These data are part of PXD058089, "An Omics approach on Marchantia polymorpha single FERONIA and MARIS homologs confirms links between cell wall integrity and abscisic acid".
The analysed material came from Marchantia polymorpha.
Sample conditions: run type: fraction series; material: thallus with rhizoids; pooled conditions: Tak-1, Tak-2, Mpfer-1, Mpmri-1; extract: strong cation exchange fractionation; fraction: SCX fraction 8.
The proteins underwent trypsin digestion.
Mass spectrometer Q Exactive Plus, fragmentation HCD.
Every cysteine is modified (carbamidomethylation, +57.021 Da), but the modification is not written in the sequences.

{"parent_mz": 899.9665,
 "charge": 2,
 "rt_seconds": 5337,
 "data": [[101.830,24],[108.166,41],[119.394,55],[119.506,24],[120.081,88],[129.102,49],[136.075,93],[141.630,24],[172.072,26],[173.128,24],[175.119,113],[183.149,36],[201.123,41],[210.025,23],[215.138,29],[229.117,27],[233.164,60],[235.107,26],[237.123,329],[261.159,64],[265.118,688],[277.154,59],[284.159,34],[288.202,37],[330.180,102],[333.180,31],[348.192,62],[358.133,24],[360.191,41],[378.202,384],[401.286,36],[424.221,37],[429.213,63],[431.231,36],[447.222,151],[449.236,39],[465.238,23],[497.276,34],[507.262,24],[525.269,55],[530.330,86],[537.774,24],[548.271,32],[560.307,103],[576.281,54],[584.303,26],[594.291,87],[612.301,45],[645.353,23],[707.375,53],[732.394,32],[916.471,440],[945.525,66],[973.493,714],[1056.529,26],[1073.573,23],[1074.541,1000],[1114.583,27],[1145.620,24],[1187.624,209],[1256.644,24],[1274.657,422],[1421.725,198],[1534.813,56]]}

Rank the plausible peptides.
TYLFSITGPSSDELLR
Reliability: 0.99

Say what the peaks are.
120.081 -> imm(F), 136.075 -> imm(Y), 173.128 -> int. SI-CO, 175.119 -> y1, 201.123 -> int. SI, 215.138 -> int. IT, 233.164 -> int. LF-CO, 235.107 -> int. FS, 237.123 -> a2, 261.159 -> int. LF, 265.118 -> b2, 277.154 -> int. YL, 288.202 -> y2, 330.180 -> int. LFS-H2O, 348.192 -> int. LFS, 360.191 -> b3-H2O, 378.202 -> b3, 401.286 -> y3, 424.221 -> int. YLF, 449.236 -> int. FSIT, 497.276 -> a4, 507.262 -> b4-H2O, 525.269 -> b4, 530.330 -> y4, 537.774 -> y10 2+, 584.303 -> a5, 594.291 -> b5-H2O, 612.301 -> b5, 645.353 -> y5, 707.375 -> b6-H2O, 732.394 -> y6, 916.471 -> y8, 973.493 -> y9, 1056.529 -> y10-H2O, 1074.541 -> y10, 1187.624 -> y11, 1256.644 -> y12-H2O, 1274.657 -> y12, 1421.725 -> y13, 1534.813 -> y14

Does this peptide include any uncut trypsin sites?
There are none.

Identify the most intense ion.
m/z 1074.541 is labelled y10, which refers to the last 10 residues (TGPSSDELLR), charge 1+.